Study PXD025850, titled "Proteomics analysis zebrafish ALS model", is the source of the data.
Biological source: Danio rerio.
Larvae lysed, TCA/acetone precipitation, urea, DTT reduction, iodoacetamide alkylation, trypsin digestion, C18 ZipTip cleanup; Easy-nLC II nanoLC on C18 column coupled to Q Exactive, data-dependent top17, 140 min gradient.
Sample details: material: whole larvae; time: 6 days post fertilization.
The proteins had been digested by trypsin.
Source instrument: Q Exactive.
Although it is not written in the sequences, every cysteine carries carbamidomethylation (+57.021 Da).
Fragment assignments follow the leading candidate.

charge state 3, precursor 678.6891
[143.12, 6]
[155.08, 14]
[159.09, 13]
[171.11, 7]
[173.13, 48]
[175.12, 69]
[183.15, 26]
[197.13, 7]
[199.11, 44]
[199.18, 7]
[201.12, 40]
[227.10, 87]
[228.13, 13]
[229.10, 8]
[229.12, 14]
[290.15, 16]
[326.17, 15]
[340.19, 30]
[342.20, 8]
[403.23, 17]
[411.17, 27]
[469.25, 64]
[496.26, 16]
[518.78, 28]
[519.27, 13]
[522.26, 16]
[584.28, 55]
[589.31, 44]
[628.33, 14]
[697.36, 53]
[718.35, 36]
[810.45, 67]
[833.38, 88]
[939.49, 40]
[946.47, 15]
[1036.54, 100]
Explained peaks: y1 at 175.12, y3 at 469.25, y4 at 584.28, y5 at 697.36, y6 at 810.45, y7 at 939.49, y8 at 1036.54, y8^2 at 518.78, b2 at 201.12, b6 at 628.33, a2 at 173.13, internal PE-28 at 199.11, internal PE at 227.10, internal VQ at 228.13, internal ID at 229.12, internal PEL at 340.19, internal LID at 342.20
Suggested sequence: TVVQAEIDAAPELIDFFR, probability 99%
Formula: C93H144N22O29
Mass error: -0.7 ppm
Share of listed intensity explained: 67%
Source protein: Delta-1-pyrroline-5-carboxylate dehydrogenase, mitochondrial (aldh4a1, Q7SY23)
Location: 147-164
Taxon: Danio rerio
Stretches of unproven order: T1-V2, V3-E6, I7-A10